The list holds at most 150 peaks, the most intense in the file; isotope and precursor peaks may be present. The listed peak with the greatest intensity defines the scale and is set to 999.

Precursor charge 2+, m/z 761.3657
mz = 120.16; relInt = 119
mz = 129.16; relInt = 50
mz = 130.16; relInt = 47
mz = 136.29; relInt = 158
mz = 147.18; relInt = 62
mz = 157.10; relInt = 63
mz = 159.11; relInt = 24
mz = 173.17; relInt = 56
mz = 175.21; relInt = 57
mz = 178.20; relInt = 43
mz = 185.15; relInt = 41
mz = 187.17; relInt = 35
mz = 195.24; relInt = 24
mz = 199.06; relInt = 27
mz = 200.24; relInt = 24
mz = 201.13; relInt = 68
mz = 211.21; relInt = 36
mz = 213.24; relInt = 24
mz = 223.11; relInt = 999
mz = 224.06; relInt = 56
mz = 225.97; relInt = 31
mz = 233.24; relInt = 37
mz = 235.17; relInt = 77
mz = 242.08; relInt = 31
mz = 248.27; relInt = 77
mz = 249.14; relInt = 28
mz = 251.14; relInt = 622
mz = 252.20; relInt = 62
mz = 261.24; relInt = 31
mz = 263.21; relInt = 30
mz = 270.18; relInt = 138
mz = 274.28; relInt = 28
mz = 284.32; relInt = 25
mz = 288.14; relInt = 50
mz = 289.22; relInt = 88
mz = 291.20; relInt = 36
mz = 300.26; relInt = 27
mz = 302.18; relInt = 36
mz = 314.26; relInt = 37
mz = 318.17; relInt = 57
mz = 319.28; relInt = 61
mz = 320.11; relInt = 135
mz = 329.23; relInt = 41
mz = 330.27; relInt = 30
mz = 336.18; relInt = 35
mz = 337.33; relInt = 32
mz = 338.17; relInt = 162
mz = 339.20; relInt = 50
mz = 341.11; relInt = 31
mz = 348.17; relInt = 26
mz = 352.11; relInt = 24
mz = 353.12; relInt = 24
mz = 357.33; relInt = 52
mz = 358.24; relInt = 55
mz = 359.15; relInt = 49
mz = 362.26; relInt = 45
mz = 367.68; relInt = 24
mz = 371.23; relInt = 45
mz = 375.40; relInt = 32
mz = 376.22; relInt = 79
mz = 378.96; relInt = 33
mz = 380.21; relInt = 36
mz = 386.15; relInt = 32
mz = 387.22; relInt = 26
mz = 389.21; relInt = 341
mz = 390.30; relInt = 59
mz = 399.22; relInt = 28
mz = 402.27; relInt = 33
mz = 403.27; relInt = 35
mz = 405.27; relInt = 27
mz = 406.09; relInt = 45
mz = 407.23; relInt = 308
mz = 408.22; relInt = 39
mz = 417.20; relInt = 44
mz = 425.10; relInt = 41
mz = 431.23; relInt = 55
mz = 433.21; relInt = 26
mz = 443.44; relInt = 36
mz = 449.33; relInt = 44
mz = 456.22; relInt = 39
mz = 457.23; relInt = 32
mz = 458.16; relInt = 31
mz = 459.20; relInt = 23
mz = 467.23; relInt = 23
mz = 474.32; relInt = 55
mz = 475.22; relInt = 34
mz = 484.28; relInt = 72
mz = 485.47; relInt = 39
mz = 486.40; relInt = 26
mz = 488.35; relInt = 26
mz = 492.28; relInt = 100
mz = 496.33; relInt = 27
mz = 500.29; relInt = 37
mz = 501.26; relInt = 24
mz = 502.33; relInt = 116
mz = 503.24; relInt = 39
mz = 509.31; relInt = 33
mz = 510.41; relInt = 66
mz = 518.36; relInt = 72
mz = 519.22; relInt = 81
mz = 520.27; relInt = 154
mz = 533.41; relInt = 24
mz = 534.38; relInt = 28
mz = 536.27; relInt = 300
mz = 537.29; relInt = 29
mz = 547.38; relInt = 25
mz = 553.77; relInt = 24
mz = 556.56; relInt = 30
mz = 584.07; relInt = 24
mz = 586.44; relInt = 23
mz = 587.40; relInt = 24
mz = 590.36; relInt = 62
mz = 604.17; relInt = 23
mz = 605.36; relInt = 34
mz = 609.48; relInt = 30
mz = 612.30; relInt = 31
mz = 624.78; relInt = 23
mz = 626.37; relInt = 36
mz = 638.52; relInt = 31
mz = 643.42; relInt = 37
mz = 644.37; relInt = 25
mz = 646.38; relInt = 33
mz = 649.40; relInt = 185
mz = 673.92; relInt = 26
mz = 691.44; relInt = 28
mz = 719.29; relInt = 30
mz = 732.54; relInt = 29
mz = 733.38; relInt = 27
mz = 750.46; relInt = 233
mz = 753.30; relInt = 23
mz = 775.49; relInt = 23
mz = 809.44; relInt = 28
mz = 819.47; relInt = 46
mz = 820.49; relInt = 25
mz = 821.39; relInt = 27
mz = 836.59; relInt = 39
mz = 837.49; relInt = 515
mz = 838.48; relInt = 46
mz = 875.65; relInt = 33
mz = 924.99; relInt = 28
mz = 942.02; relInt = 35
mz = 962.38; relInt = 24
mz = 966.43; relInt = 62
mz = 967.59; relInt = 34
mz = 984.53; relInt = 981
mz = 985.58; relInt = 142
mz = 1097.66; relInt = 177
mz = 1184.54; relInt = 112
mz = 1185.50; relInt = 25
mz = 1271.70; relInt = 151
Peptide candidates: {"SYSSIFSTLC(+57.02)QTK": "99%"}
PTMs: carbamidomethylation on C10; Molecular formula: C66H104N16O23S; Bonds covered: 11 of 12; Neutral mass: 1520.717 Da; Residues whose order the peaks leave open: S1-Y2
Fragment annotation: 120.16 -> imm F | 129.16 -> y1-H2O | 136.29 -> imm Y | 147.18 -> y1 | 223.11 -> a2 | 248.27 -> y2 | 251.14 -> b2 | 320.11 -> b3-H2O | 338.17 -> b3 | 358.24 -> y3-H2O | 376.22 -> y3 | 407.23 -> b4-H2O | 408.22 -> b4-H2O iso1 | 519.22 -> y4-NH3 | 520.27 -> b5-H2O | 536.27 -> y4 | 537.29 -> y4 iso1 | 649.40 -> y5 | 750.46 -> y6 | 819.47 -> y7-H2O | 837.49 -> y7 | 838.48 -> y7 iso1 | 984.53 -> y8 | 985.58 -> y8 iso1 | 1097.66 -> y9 | 1184.54 -> y10 | 1185.50 -> y10 iso1 | 1271.70 -> y11

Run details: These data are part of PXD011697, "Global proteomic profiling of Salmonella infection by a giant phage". Source species: Salmonella phage SPN3US. Recorded for this sample: material: cells; medium: M9CA medium with glucose. The protease here was trypsin. The instrument in this experiment was Orbitrap Fusion Lumos. The fragment scans are low resolution (about ±0.5 m/z).